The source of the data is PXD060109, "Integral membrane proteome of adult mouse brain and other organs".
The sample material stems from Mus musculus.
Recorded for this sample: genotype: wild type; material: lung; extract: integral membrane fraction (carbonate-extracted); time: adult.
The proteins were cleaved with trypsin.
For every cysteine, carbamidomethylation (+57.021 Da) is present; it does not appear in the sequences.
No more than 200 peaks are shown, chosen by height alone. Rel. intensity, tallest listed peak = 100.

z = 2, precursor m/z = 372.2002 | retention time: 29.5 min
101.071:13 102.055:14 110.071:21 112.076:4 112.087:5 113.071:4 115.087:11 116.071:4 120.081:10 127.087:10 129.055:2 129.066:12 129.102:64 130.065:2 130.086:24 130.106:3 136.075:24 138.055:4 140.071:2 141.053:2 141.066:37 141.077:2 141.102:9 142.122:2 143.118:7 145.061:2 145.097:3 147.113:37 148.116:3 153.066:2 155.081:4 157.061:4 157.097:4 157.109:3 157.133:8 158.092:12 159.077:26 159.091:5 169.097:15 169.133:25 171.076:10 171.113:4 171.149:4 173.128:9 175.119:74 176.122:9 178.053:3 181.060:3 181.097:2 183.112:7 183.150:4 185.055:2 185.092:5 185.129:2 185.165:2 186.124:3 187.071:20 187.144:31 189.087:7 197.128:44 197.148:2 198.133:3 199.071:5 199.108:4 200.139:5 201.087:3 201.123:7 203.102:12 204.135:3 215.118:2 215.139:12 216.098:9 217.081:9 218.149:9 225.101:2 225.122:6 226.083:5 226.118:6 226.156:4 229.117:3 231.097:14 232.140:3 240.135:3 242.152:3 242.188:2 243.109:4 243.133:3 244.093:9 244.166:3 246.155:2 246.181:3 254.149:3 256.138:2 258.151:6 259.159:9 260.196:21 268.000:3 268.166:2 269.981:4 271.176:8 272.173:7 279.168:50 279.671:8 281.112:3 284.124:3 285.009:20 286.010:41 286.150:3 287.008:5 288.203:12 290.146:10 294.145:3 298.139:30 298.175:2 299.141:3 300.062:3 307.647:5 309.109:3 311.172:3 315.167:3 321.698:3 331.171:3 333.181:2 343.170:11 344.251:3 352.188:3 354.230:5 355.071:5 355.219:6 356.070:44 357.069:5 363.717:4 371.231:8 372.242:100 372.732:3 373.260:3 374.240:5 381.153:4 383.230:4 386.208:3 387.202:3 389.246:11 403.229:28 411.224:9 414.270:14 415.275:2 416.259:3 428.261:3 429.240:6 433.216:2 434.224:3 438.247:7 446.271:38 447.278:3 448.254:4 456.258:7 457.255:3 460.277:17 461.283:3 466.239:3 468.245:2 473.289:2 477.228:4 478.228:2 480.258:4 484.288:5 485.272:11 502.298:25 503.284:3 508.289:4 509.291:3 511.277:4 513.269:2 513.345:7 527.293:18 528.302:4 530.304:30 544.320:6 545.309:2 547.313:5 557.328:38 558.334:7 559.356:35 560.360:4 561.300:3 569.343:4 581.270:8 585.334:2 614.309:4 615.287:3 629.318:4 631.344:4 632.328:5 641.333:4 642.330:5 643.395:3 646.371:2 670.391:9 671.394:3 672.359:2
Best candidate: ADPAELK, probability 0.95
Monoisotopic mass: 742.3861 Da
Precursor mass error: -0.4 ppm
Matched intensity: 19%
Bond coverage: 5 of 6
Observed mass: 742.386 Da
Order not fixed by the main ion series: A4-E5
Interpreted peaks:
147.113 y1
260.196 y2
460.277 y4
557.328 y5
279.168 y5²⁺
672.359 y6
187.071 b2
284.124 b3
129.102 y1-H2O
130.086 y1-NH3
242.188 y2-H2O
371.231 y3-H2O
159.077 a2
102.055 imm. E
130.106 y1-H2O isotope
148.116 y1 isotope
279.671 y5²⁺ isotope
461.283 y4 isotope
558.334 y5 isotope